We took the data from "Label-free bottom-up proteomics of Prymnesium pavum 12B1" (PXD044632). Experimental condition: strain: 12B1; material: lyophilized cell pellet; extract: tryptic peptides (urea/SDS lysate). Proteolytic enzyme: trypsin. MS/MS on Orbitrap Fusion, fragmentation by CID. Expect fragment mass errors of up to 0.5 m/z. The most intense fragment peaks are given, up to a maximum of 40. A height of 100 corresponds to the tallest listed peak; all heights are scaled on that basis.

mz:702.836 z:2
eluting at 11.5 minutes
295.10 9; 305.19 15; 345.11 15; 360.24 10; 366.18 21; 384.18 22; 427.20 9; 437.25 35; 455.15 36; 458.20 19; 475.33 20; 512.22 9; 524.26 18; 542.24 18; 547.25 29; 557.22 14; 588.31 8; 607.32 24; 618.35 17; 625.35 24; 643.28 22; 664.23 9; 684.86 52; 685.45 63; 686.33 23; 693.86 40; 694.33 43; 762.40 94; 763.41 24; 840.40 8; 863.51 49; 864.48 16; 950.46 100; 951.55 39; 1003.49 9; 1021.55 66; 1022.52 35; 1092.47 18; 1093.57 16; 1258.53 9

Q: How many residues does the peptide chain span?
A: A total of 16 residues.

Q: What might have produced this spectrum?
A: GPSAAASTGSANQSAK, 99%

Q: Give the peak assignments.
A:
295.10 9 b4-H2O; 305.19 15 y3; 345.11 15 unassigned; 360.24 10 unassigned; 366.18 21 b5-H2O; 384.18 22 b5; 427.20 9 a6; 437.25 35 b6-H2O; 455.15 36 b6; 458.20 19 unassigned; 475.33 20 unassigned; 512.22 9 unassigned; 524.26 18 b7-H2O; 542.24 18 b7; 547.25 29 y5; 557.22 14 unassigned; 588.31 8 unassigned; 607.32 24 unassigned; 618.35 17 y6; 625.35 24 b8-H2O; 643.28 22 b8; 664.23 9 unassigned; 684.86 52 unassigned; 685.45 63 unassigned; 686.33 23 unassigned; 693.86 40 p-H2O^2+; 694.33 43 unassigned; 762.40 94 y8; 763.41 24 y8 13C; 840.40 8 b11-H2O; 863.51 49 y9; 864.48 16 y9 13C; 950.46 100 y10; 951.55 39 y10 13C; 1003.49 9 y11-H2O; 1021.55 66 y11; 1022.52 35 y11 13C; 1092.47 18 y12; 1093.57 16 unassigned; 1258.53 9 b15